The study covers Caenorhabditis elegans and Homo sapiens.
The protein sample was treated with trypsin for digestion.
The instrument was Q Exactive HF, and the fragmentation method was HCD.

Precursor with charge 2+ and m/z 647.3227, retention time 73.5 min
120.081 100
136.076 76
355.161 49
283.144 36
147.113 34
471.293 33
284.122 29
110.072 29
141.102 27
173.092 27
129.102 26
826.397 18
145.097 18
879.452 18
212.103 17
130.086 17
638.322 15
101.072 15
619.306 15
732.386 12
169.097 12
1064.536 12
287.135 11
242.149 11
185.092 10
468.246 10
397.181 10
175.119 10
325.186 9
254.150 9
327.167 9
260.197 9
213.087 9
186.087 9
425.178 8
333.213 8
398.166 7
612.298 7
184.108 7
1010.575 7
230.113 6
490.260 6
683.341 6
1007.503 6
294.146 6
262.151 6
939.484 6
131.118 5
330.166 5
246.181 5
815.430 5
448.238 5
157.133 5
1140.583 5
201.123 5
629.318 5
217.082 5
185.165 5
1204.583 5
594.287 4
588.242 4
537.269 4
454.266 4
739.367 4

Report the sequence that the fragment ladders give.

Precursor neutral mass is 1292.631 Da (m/z 647.3227, charge state 2+).

The y series is read from the C-terminus and starts from water plus a proton (19.018):
y1 175.119: +156.101 = R
y2 262.151: +87.032 = S
y4 490.260: +228.109 = a gap that may be D + L/I, or E + V, or M + P (this step gives no order)
y5 619.306: +129.046 = E
y6 732.386: +113.080 = L/I
y7 879.452: +147.066 = F
y8 1007.503: +128.051 = Q
y9 1064.536: +57.033 = G
Mass difference, last y ion to MH+: 229.10 = a gap that may be Q + T (this step gives no order)

b-ion ladder, read starting at the N-terminus, from a single proton (1.007):
b2 230.113: +229.106 = a gap that may be Q + T (this step gives no order)
b3 287.135: +57.022 = G

The steps fix (229.106 Da)GQFLE(228.109 Da)SR, where a mass stands for residues that they leave open. L is written for L/I.

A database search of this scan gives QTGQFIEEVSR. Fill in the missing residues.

229.106: QT, 229.106 by calculation
228.109: EV, 228.111 by calculation
The peptide's calculated mass is 1292.636 Da.

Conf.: 0.90
Interpreted peaks: y(1) 175.119, y(2) 262.151, y(4) 490.260, y(5) 619.306, y(6) 732.386, y(7) 879.452, y(8) 1007.503, y(9) 1064.536, b(2) 230.113, b(3) 287.135, b(2)-H2O 212.103, b(2)-NH3 213.087, b(4)-H2O 397.181, b(4)-NH3 398.166, a(1) 101.072, p-H2O++ 638.322, imm(F) 120.081